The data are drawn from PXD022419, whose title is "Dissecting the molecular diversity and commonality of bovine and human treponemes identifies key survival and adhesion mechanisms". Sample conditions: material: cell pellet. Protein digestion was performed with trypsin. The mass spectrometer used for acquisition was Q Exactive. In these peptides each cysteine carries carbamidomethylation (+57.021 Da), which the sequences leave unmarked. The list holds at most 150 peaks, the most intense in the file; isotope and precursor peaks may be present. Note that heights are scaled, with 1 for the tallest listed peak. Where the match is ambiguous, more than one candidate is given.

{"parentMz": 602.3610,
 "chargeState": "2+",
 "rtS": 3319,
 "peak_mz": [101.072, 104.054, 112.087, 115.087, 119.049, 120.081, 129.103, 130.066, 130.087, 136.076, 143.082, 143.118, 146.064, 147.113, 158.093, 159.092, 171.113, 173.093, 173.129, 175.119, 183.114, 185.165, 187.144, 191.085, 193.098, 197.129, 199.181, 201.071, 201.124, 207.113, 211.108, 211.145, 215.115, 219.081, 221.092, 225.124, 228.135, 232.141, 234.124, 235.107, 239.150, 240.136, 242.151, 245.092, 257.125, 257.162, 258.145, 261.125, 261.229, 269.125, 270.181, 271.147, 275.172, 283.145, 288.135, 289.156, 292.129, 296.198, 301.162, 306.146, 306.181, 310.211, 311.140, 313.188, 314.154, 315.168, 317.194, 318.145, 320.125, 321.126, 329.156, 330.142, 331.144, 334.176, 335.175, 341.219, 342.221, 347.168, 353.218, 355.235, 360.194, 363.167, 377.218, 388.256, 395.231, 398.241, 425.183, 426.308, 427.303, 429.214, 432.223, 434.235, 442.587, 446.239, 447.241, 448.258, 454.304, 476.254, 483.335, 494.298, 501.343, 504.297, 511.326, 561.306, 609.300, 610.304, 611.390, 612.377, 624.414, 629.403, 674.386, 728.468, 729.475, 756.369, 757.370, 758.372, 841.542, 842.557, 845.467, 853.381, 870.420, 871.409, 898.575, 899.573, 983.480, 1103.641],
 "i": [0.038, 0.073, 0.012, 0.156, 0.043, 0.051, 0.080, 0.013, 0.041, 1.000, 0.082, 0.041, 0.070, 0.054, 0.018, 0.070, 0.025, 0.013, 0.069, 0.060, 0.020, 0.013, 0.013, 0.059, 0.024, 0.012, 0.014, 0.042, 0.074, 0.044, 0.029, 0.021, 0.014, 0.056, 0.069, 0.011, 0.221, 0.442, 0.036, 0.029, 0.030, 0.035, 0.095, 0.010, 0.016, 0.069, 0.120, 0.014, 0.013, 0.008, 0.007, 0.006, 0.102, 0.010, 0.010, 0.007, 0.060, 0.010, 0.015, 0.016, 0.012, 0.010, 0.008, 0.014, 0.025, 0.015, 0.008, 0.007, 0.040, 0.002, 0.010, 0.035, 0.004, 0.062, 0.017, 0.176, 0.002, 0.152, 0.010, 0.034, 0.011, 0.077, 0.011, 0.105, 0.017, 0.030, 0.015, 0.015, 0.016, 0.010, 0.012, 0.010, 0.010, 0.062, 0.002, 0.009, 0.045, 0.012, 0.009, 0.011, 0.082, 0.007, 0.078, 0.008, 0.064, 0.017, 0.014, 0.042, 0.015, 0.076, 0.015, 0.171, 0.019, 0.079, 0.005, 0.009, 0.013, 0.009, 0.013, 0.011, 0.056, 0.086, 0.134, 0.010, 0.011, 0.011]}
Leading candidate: AAYGIVQLIQK
Conf.: 99%
Alternatives: none close
Elemental formula: C56H94N14O15; Calculated monoisotopic mass: 1202.7023 Da; Backbone bonds with an ion: 9 of 10; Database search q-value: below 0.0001; Residues whose order the peaks leave open: none
Explained peaks: 101.072 Q immonium, 115.087 a_2, 129.103 y_1-H2O, 130.087 y_1-NH3, 136.076 Y immonium, 143.082 b_2, 147.113 y_1, 257.162 y_2-H2O, 258.145 y_2-NH3, 270.181 int(GIV), 275.172 y_2, 288.135 b_3-H2O, 292.129 int(AYG), 306.146 b_3, 334.176 int(YGI), 335.175 a_4, 341.219 int(IVQ), 342.221 int(IVQ) isotope, 355.235 int(QLI), 363.167 b_4, 388.256 y_3, 398.241 int(GIVQ), 448.258 a_5, 454.304 int(IVQL), 476.254 b_5, 501.343 y_4, 612.377 y_5-NH3, 629.403 y_5, 728.468 y_6, 729.475 y_6 isotope, 898.575 y_8, 899.573 y_8 isotope